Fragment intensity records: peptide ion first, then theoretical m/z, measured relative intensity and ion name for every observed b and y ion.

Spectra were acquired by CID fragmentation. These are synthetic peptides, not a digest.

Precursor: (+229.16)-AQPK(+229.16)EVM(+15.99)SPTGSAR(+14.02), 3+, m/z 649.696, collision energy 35
189.135 | 5 "y1"
260.172 | 2 "y2"
301.207 | 23 "b1"
301.666 | 3 "y6 2+"
404.225 | 6 "y4"
418.700 | 2 "y8 2+"
429.266 | 47 "b2"
442.292 | 26 "b4 2+"
505.273 | 5 "y5"
506.813 | 100 "b5 2+"
526.319 | 1 "b3"
556.347 | 59 "b6 2+"
602.326 | 26 "y6"
673.381 | 27 "b8 2+"
689.358 | 22 "y7"
721.908 | 2 "b9 2+"
759.911 | 82 "y12 2+"
772.431 | 30 "b10 2+"
800.942 | 9 "b11 2+"
823.940 | 15 "y13 2+"
836.393 | 19 "y8"
844.458 | 22 "b12 2+"
879.977 | 50 "b13 2+"
883.577 | 2 "b4"
935.461 | 16 "y9"
1012.619 | 3 "b5"
1064.504 | 2 "y10"
1111.688 | 2 "b6"

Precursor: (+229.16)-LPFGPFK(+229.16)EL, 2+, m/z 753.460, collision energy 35
343.254 | 37 "b1"
431.765 | 1 "y5 2+"
460.276 | 2 "y6 2+"
533.810 | 1 "y7 2+"
582.337 | 18 "y8 2+"
587.375 | 4 "b3"
618.402 | 3 "y3"
623.392 | 7 "b7 2+"
644.397 | 6 "b4"
687.913 | 20 "b8 2+"
765.471 | 1 "y4"
862.524 | 10 "y5"
919.545 | 13 "y6"
1066.613 | 4 "y7"
1163.666 | 100 "y8"

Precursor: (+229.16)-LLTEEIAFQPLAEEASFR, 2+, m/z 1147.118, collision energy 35
343.254 | 9 "b1"
409.219 | 1 "y3"
456.338 | 16 "b2"
480.257 | 10 "y4"
557.386 | 12 "b3"
574.291 | 1 "y10 2+"
609.299 | 13 "y5"
686.429 | 30 "b4"
738.342 | 7 "y6"
739.886 | 3 "y13 2+"
809.379 | 11 "y7"
815.471 | 83 "b5"
922.463 | 6 "y8"
928.555 | 67 "b6"
999.592 | 84 "b7"
1019.516 | 100 "y9"
1146.661 | 8 "b8"
1147.574 | 12 "y10"
1274.719 | 58 "b9"
1294.643 | 53 "y11"
1365.680 | 73 "y12"
1478.764 | 32 "y13"
1484.856 | 4 "b11"
1555.893 | 3 "b12"
1607.806 | 21 "y14"
1684.936 | 3 "b13"
1736.849 | 12 "y15"
1813.979 | 3 "b14"
1837.897 | 19 "y16"
1885.016 | 1 "b15"
1950.981 | 14 "y17"

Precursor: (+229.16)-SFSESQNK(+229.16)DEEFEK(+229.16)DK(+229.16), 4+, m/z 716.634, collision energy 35
376.276 | 57 "y1"
424.784 | 32 "y3 2+"
464.271 | 7 "b2"
489.305 | 4 "y4 2+"
491.303 | 11 "y2"
551.303 | 4 "b3"
562.839 | 54 "y5 2+"
619.019 | 21 "y9 3+"
627.361 | 21 "y6 2+"
657.033 | 21 "y10 3+"
680.345 | 25 "b4"
683.872 | 29 "b8 2+"
691.882 | 100 "y7 2+"
728.730 | 54 "y12 3+"
741.385 | 71 "b9 2+"
749.396 | 21 "y8 2+"
767.377 | 4 "b5"
771.744 | 7 "y13 3+"
791.744 | 21 "b14 3+"
800.755 | 18 "y14 3+"
805.907 | 29 "b10 2+"
830.086 | 68 "b15 3+"
848.561 | 7 "y3"
849.778 | 25 "y15 3+"
870.428 | 43 "b11 2+"
895.436 | 7 "b6"
928.024 | 7 "y9 2+"
943.962 | 7 "b12 2+"
977.603 | 4 "y4"
1008.484 | 39 "b13 2+"
1009.479 | 18 "b7"
1157.113 | 4 "y13 2+"

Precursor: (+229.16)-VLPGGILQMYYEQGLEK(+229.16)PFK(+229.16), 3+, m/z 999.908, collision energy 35
329.239 | 22 "b1"
376.276 | 14 "y1"
442.323 | 45 "b2"
489.331 | 31 "y4 2+"
523.344 | 6 "y2"
553.852 | 6 "y5 2+"
596.397 | 4 "b4"
610.394 | 6 "y6 2+"
620.397 | 78 "y3"
638.905 | 12 "y7 2+"
653.418 | 16 "b5"
702.934 | 14 "y8 2+"
766.502 | 37 "b6"
767.456 | 24 "y9 2+"
848.987 | 12 "y10 2+"
879.586 | 18 "b7"
930.519 | 20 "y11 2+"
977.655 | 22 "y4"
1007.645 | 18 "b8"
1060.069 | 20 "y13 2+"
1106.697 | 22 "y5"
1116.611 | 27 "y14 2+"
1138.686 | 18 "b9"
1173.153 | 4 "y15 2+"
1189.663 | 41 "b17 2+"
1201.663 | 10 "y16 2+"
1219.781 | 8 "y6"
1230.174 | 8 "y17 2+"
1276.803 | 33 "y7"
1278.700 | 100 "y18 2+"
1301.749 | 12 "b10"
1311.724 | 14 "b19 2+"
1335.242 | 59 "y19 2+"
1404.861 | 10 "y8"
1464.812 | 6 "b11"
1533.904 | 10 "y9"
1593.855 | 10 "b12"
1696.967 | 10 "y10"
1721.913 | 4 "b13"
1778.935 | 2 "b14"
1860.031 | 6 "y11"
1991.071 | 2 "y12"

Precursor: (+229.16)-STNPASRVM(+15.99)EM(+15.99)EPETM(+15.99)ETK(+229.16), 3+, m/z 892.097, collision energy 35
477.323 | 33 "y2"
659.835 | 33 "b10 2+"
797.874 | 100 "b12 2+"
866.388 | 100 "y12 2+"
1080.544 | 67 "y7"

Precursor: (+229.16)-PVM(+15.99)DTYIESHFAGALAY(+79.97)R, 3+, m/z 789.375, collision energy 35
301.639 | 8 "y4 2+"
327.223 | 3 "b1"
401.186 | 3 "y7 2+"
418.149 | 8 "y2"
426.291 | 6 "b2"
474.721 | 6 "y8 2+"
489.186 | 32 "y3"
543.250 | 31 "y9 2+"
573.327 | 10 "b3"
586.766 | 28 "y10 2+"
602.270 | 35 "y4"
651.287 | 10 "y11 2+"
673.307 | 22 "y5"
688.354 | 29 "b4"
707.829 | 13 "y12 2+"
709.845 | 57 "b10 2+"
730.328 | 100 "y6"
783.379 | 3 "b11 2+"
789.401 | 1 "b5"
801.365 | 89 "y7"
818.898 | 65 "b12 2+"
839.885 | 32 "y14 2+"
847.408 | 28 "b13 2+"
882.927 | 40 "b14 2+"
897.398 | 8 "y15 2+"
939.469 | 23 "b15 2+"
948.434 | 89 "y8"
952.465 | 37 "b6"
970.916 | 5 "y16 2+"
974.987 | 8 "b16 2+"
1020.450 | 4 "y17 2+"
1065.549 | 23 "b7"
1085.493 | 14 "y9"
1096.502 | 19 "b17 2+"
1172.525 | 10 "y10"
1194.591 | 28 "b8"
1281.623 | 28 "b9"
1301.567 | 4 "y11"
1418.682 | 5 "b10"
1577.715 | 1 "y13"

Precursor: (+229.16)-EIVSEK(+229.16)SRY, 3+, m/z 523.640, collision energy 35
359.213 | 25 "b1"
391.740 | 62 "y4 2+"
472.297 | 50 "b2"
499.777 | 12 "y6 2+"
549.311 | 25 "y7 2+"
571.365 | 25 "b3"
572.853 | 100 "b6 2+"
605.853 | 62 "y8 2+"
616.369 | 62 "b7 2+"
658.397 | 12 "b4"
694.419 | 12 "b8 2+"
787.440 | 25 "b5"

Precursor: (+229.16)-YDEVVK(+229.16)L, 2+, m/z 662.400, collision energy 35
393.234 | 19 "b1"
489.360 | 39 "y2"
508.260 | 100 "b2"
588.428 | 58 "y3"
596.853 | 69 "b6 2+"
637.303 | 44 "b3"
687.497 | 33 "y4"
736.371 | 33 "b4"
816.539 | 78 "y5"
835.440 | 31 "b5"
931.566 | 36 "y6"

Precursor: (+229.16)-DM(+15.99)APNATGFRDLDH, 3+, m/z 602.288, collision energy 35
345.197 | 14 "b1"
384.188 | 14 "y3"
480.730 | 29 "y8 2+"
499.215 | 14 "y4"
563.270 | 57 "b3"
573.270 | 14 "y10 2+"
621.797 | 14 "y11 2+"
711.338 | 100 "b11 2+"
774.365 | 29 "b5"
802.384 | 14 "y6"
859.406 | 29 "y7"

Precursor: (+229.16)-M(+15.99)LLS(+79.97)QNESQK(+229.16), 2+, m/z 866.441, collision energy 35
376.276 | 4 "y1"
377.206 | 3 "b1"
490.290 | 2 "b2"
504.334 | 2 "y2"
591.366 | 8 "y3"
603.374 | 5 "b3"
678.342 | 1 "y9 2+"
720.409 | 2 "y4"
834.452 | 100 "y5"
962.510 | 8 "y6"
1129.509 | 4 "y7"
1141.516 | 2 "b7"
1242.593 | 1 "y8"
1355.677 | 2 "y9"
1356.607 | 1 "b9"

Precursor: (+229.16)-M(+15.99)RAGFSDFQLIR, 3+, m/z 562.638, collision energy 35
505.750 | 4 "b7 2+"
541.785 | 100 "y9 2+"
643.313 | 1 "b9 2+"
676.414 | 2 "y5"
699.856 | 2 "b10 2+"
756.398 | 2 "b11 2+"